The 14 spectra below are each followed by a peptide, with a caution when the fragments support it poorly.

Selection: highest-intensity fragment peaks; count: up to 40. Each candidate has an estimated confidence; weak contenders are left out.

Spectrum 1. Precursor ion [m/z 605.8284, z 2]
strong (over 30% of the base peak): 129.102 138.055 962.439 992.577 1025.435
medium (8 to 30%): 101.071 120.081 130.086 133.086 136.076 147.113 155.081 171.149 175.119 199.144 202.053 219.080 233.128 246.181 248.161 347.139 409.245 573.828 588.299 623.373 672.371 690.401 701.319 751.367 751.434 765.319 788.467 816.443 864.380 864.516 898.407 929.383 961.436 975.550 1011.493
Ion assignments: 147.113 -> y1 +K, 246.181 -> y2 +V, 409.245 -> y3 +Y, 623.373 -> y5 +TL, 751.434 -> y6 +Q, 864.516 -> y7 +L, 992.577 -> y8 +Q, 219.080 -> b2 +AM(ox), 347.139 -> b3 +Q, 129.102 -> y1-18, 130.086 -> y1-17, 975.550 -> y8-17, 155.081 -> b2-64, 573.828 -> prec-64^2+, 101.071 -> imm. Q, 136.076 -> imm. Y
Best hit: AM(ox)QLQTLYVK, probability 99%
Formula: C54H91N13O16S

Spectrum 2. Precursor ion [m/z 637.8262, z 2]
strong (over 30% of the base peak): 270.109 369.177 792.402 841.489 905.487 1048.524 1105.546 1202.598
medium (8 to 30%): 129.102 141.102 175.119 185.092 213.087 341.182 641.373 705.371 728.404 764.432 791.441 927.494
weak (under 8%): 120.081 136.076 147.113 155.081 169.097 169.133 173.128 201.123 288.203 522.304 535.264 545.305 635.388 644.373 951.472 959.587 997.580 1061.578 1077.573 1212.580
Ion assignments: 175.119 -> y1 +R, 522.304 -> y4 +YIA, 635.388 -> y5 +I, 764.432 -> y6 +E, 927.494 -> y7 +Y, 201.123 -> b2 +LS, 173.128 -> a2, 136.076 -> imm. Y
Best hit: LSM(ox)YEIYIAR, probability 90%
Formula: C58H91N13O17S

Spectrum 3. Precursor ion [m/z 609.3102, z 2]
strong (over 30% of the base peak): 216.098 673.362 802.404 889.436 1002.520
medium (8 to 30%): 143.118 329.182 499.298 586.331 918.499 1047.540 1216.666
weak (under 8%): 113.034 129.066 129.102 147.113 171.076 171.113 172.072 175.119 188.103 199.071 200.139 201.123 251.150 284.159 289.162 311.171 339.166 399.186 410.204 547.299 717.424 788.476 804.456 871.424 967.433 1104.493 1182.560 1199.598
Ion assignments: 175.119 -> y1 +R, 289.162 -> y3 +GG, 499.298 -> y5 +PL, 586.331 -> y6 +S, 673.362 -> y7 +S, 802.404 -> y8 +E, 889.436 -> y9 +S, 1002.520 -> y10 +I, 216.098 -> b2 +TN, 329.182 -> b3 +I, 871.424 -> y9-18, 199.071 -> b2-17, 311.171 -> b3-18, 399.186 -> b4-17, 188.103 -> a2, 143.118 -> internal LG-28, 171.113 -> internal LG, 201.123 -> internal IS
Best hit: TNISESSPLGGR, probability 99%
Formula: C49H84N16O20

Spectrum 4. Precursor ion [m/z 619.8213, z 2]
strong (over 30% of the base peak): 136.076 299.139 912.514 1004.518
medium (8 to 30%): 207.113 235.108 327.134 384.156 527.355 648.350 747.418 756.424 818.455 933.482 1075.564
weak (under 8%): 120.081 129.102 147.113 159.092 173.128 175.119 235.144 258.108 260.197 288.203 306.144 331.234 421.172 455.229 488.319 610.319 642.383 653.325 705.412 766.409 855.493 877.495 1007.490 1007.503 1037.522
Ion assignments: 147.113 -> y1 +K, 260.197 -> y2 +L, 331.234 -> y3 +A, 527.355 -> y5 +PV, 642.383 -> y6 +D, 756.424 -> y7 +N, 855.493 -> y8 +V, 912.514 -> y9 +G, 327.134 -> b2 +YY, 384.156 -> b3 +G, 129.102 -> y1-18, 299.139 -> a2, 136.076 -> imm. Y
Best hit: YYGVNDPVALK, probability 90%
Formula: C58H87N13O17

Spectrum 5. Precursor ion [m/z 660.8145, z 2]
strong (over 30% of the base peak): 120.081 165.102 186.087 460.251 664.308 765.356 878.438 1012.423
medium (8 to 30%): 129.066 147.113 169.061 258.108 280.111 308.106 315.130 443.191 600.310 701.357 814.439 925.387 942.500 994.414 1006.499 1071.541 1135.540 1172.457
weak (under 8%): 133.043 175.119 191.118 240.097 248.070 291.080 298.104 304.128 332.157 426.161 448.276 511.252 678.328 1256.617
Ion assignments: 175.119 -> y1 +R, 460.251 -> y4 +PST, 664.308 -> y6 +GM(ox), 765.356 -> y7 +T, 878.438 -> y8 +L, 1006.499 -> y9 +Q, 1135.540 -> y10 +E, 186.087 -> b2 +GQ, 315.130 -> b3 +E, 443.191 -> b4 +Q, 600.310 -> y6-64, 701.357 -> y7-64, 814.439 -> y8-64, 942.500 -> y9-64, 1071.541 -> y10-64, 169.061 -> b2-17, 298.104 -> b3-17, 426.161 -> b4-17, 240.097 -> internal QE-18, 258.108 -> internal QE
Best hit: GQEQLTGM(ox)PSTR, probability 99%
Formula: C52H89N17O21S

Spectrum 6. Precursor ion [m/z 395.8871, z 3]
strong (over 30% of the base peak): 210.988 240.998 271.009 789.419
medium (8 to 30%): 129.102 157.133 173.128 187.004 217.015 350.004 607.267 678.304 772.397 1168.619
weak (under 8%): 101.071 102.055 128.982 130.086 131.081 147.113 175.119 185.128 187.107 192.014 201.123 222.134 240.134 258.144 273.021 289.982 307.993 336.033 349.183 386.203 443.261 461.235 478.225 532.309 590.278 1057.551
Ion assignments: 147.113 -> y1 +K, 443.261 -> y4 +PAQ, 222.134 -> y4^2+, 1057.551 -> y9, 258.144 -> b2 +KE, 129.102 -> y1-18, 130.086 -> y1-17, 240.134 -> b2-18, 101.071 -> imm. Q, 102.055 -> imm. E
Best hit: KEEVEKPAQK, probability 90%
Formula: C51H88N14O18

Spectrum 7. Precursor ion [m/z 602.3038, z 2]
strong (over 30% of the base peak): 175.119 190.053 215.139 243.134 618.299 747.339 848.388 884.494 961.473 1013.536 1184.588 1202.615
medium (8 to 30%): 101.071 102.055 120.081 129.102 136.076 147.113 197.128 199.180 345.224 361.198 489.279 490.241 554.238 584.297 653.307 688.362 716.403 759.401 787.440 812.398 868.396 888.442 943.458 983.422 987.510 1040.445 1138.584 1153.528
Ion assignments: 175.119 -> y1 +R, 361.198 -> y2 +W, 490.241 -> y3 +E, 618.299 -> y4 +Q, 747.339 -> y5 +E, 848.388 -> y6 +T, 961.473 -> y7 +L, 243.134 -> b2 +EI, 943.458 -> y7-18, 102.055 -> a1, 215.139 -> a2, 101.071 -> imm. Q
Best hit: EILTEQEWR, probability 99%
Formula: C53H82N14O18

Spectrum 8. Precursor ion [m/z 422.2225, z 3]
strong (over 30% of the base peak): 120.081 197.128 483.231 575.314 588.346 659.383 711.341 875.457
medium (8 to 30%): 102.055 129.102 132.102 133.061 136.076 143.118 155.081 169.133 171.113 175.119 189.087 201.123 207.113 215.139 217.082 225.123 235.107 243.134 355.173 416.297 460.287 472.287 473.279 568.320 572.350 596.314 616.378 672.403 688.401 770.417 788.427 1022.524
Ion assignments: 175.119 -> y1 +R, 416.297 -> y3 +IK, 588.346 -> y5 +GD, 659.383 -> y6 +A, 788.427 -> y7 +E, 875.457 -> y8 +S, 1022.524 -> y9 +F, 243.134 -> b2 +EL, 770.417 -> y7-18, 225.123 -> b2-18, 102.055 -> a1, 215.139 -> a2, 189.087 -> internal SE-28, 207.113 -> internal FS-28, 217.082 -> internal SE, 235.107 -> internal FS, 120.081 -> imm. F
Best hit: ELFSEAGDIKR, probability 65% / ELFSEAGDLKR, probability 35%

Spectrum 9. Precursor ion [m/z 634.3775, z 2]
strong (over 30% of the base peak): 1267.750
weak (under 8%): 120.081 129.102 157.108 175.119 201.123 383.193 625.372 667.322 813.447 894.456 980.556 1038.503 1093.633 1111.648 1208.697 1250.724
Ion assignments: 175.119 -> y1 +R, 1111.648 -> y10, 980.556 -> b9, 1093.633 -> b10 +L, 157.108 -> y1-18, 625.372 -> prec-18^2+, 1267.750 -> prec
Best hit: RPELANSVLLR, probability 90%
Formula: C55H98N18O16

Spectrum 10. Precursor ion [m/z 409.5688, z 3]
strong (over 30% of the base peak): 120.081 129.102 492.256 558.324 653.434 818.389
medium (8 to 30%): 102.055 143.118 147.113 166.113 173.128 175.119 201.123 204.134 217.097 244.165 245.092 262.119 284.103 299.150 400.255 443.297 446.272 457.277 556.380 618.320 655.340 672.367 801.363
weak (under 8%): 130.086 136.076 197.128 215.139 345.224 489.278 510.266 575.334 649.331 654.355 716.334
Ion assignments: 147.113 -> y1 +K, 244.165 -> y2 +P, 443.297 -> y4 +AK, 556.380 -> y5 +I, 653.434 -> y6 +P, 129.102 -> y1-18, 130.086 -> y1-17, 510.266 -> b6-64, 262.119 -> a3
Best hit: M(ox)AAVNAPIAKPK, probability 90%
Formula: C54H95N15O15S

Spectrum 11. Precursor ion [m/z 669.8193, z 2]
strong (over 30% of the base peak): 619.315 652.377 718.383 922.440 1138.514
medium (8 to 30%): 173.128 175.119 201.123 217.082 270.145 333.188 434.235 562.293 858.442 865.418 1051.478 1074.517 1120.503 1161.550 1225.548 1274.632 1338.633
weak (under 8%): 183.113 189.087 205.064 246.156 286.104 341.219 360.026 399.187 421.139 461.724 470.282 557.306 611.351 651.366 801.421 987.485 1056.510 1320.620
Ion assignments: 175.119 -> y1 +R, 246.156 -> y2 +A, 333.188 -> y3 +S, 434.235 -> y4 +T, 562.293 -> y5 +Q, 619.315 -> y6 +G, 718.383 -> y7 +V, 865.418 -> y8 +M(ox), 922.440 -> y9 +G, 461.724 -> y9^2+, 1051.478 -> y10 +E, 1138.514 -> y11 +S, 1225.548 -> y12 +S, 201.123 -> b2 +LS, 801.421 -> y8-64, 858.442 -> y9-64, 987.485 -> y10-64, 1074.517 -> y11-64, 1120.503 -> y11-18, 1161.550 -> y12-64, 183.113 -> b2-18, 270.145 -> b3-18, 399.187 -> b4-18, 173.128 -> a2, 1338.633 -> prec, 189.087 -> internal TS, 205.064 -> internal GM(ox), 217.082 -> internal SE, 421.139 -> internal SEGM(ox)
Best hit: LSSEGM(ox)VGQTSAR, probability 99%
Formula: C52H91N17O22S

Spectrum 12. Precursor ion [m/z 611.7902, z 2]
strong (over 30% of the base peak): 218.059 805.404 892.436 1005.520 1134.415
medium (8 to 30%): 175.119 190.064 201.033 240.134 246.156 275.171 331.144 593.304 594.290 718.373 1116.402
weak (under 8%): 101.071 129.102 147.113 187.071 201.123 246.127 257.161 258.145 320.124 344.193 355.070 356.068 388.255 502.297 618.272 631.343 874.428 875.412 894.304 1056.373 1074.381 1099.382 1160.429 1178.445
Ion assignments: 147.113 -> y1 +K, 275.171 -> y2 +Q, 388.255 -> y3 +I, 502.297 -> y4 +N, 631.343 -> y5 +E, 718.373 -> y6 +S, 805.404 -> y7 +S, 892.436 -> y8 +S, 1005.520 -> y9 +I, 218.059 -> b2 +GC(cam), 331.144 -> b3 +I, 129.102 -> y1-18, 257.161 -> y2-18, 258.145 -> y2-17, 874.428 -> y8-18, 875.412 -> y8-17, 190.064 -> a2, 201.123 -> internal IS, 101.071 -> imm. Q
Best hit: GC(cam)ISSSENIQK, probability 99%
Formula: C48H83N15O20S

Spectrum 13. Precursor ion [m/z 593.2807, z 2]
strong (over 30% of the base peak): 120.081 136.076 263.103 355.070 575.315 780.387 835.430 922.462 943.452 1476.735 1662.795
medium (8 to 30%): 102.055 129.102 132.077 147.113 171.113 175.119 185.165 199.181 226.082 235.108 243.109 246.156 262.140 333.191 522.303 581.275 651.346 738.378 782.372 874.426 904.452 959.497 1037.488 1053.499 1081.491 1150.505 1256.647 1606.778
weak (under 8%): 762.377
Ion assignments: 175.119 -> y1 +R, 522.303 -> y4 +SLF, 651.346 -> y5 +E, 780.387 -> y6 +E, 943.452 -> y7 +Y, 243.109 -> b2 +NQ, 762.377 -> y6-18, 1053.499 -> y8-18, 226.082 -> b2-17, 102.055 -> imm. E, 120.081 -> imm. F, 136.076 -> imm. Y
Best hit: NQYEESLFR, probability 99%
Formula: C52H76N14O18

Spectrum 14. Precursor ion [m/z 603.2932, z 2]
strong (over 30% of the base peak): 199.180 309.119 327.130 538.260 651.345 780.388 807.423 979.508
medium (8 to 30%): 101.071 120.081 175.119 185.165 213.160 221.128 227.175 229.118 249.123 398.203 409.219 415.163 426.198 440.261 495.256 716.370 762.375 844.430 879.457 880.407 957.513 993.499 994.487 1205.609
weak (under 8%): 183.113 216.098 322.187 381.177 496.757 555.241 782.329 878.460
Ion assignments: 175.119 -> y1 +R, 322.187 -> y2 +F, 409.219 -> y3 +S, 538.260 -> y4 +E, 651.345 -> y5 +L, 780.388 -> y6 +E, 879.457 -> y7 +V, 327.130 -> b3 +(pyro)-QSQ, 426.198 -> b4 +V, 555.241 -> b5 +E, 762.375 -> y6-18, 495.256 -> y8-18^2+, 309.119 -> b3-18, 398.203 -> a4, 216.098 -> internal SQ, 229.118 -> internal VE, 101.071 -> imm. Q, 120.081 -> imm. F
Best hit: (pyro)-QSQVELESFR, probability 99%
Formula: C52H80N14O19

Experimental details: The sample is from Nicotiana benthamiana. The proteins were cleaved with trypsin. Note that fragments of known charge are reported as if singly charged.